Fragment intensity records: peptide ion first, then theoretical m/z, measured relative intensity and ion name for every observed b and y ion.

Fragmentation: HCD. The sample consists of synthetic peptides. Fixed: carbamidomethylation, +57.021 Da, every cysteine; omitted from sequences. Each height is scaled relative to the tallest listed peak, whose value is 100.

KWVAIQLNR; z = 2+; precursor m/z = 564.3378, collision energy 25
175.119 : 7 = y1
289.162 : 5 = y2
315.182 : 13 = b2
414.250 : 20 = b3
485.287 : 9 = b4
500.290 : 8 = y8^2
530.305 : 20 = y4
598.371 : 9 = b5
643.389 : 25 = y5
714.426 : 56 = y6
813.494 : 100 = y7
999.573 : 94 = y8

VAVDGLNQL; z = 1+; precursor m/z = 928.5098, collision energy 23
260.160 : 11 = y2
270.181 : 3 = b3
374.203 : 37 = y3
385.208 : 10 = b4
442.230 : 7 = b5
487.287 : 8 = y4
544.309 : 23 = y5
555.314 : 47 = b6
659.336 : 38 = y6
669.357 : 54 = b7
758.404 : 35 = y7
797.415 : 100 = b8
829.441 : 4 = y8

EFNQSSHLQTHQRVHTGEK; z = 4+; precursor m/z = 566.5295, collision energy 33
147.113 : 31 = y1
333.177 : 12 = y3
434.225 : 24 = y4
477.759 : 11 = y8^2
524.278 : 50 = y13^3
546.289 : 8 = y9^2
553.289 : 55 = y14^3
571.283 : 13 = y5
582.299 : 100 = y15^3
596.813 : 30 = y10^2
624.986 : 14 = y16^3
644.314 : 9 = b16^3
655.300 : 14 = b11^2
660.842 : 42 = y11^2
663.000 : 64 = y17^3
706.335 : 8 = b18^3
717.384 : 60 = y12^2
785.914 : 31 = y13^2
829.430 : 21 = y14^2
872.945 : 41 = y15^2

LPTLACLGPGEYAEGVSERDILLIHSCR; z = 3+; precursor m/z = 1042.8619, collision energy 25
175.119 : 11 = y1
211.144 : 8 = b2
312.192 : 16 = b3
425.276 : 13 = b4
496.313 : 8 = b5
656.344 : 15 = b6
749.893 : 7 = y12^2
769.428 : 10 = b7
826.449 : 12 = b8
827.938 : 13 = y14^2
1102.542 : 7 = y19^2
1151.068 : 57 = y20^2
1171.589 : 10 = b22^2
1179.579 : 100 = y21^2
1236.121 : 35 = y22^2
1316.136 : 38 = y23^2
1343.666 : 8 = b13
1351.655 : 30 = y24^2
1408.197 : 7 = y25^2
1458.721 : 16 = y26^2

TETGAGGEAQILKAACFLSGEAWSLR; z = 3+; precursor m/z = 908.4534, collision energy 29
175.119 : 19 = y1
231.098 : 62 = b2
332.145 : 9 = b3
375.235 : 10 = y3
389.167 : 7 = b4
460.204 : 14 = b5
561.314 : 10 = y4
632.352 : 16 = y5
761.394 : 9 = y6
798.404 : 19 = y14^2
818.416 : 44 = y7
854.946 : 11 = y15^2
905.448 : 85 = y8
911.488 : 13 = y16^2
975.517 : 20 = y17^2
1011.035 : 25 = y18^2
1018.532 : 29 = y9
1075.557 : 14 = y19^2
1132.578 : 100 = y21^2
1165.600 : 16 = y10
1168.097 : 20 = y22^2
1196.608 : 36 = y23^2
1247.131 : 41 = y24^2
1325.631 : 19 = y11
1396.668 : 21 = y12
1467.705 : 14 = y13

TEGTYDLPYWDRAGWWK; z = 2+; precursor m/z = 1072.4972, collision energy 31
147.113 : 4 = y1
231.098 : 6 = b2
333.192 : 20 = y2
667.257 : 14 = b6
682.830 : 15 = y10^2
739.372 : 16 = y11^2
780.341 : 8 = b7
803.431 : 17 = y6
878.418 : 6 = y13^2
918.458 : 7 = y7
957.452 : 37 = y15^2
1040.457 : 5 = b9
1104.537 : 15 = y8
1267.601 : 7 = y9
1364.653 : 100 = y10
1477.738 : 13 = y11
1592.765 : 14 = y12

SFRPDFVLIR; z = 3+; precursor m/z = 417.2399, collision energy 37
175.119 : 66 = y1
201.147 : 1 = y3^2
235.108 : 7 = b2
288.203 : 28 = y2
302.148 : 2 = b5^2
391.209 : 12 = b3
401.287 : 72 = y3
500.355 : 14 = y4
508.306 : 3 = y8^2
581.840 : 2 = y9^2
603.289 : 100 = b5
647.424 : 6 = y5
750.357 : 17 = b6
859.504 : 4 = y7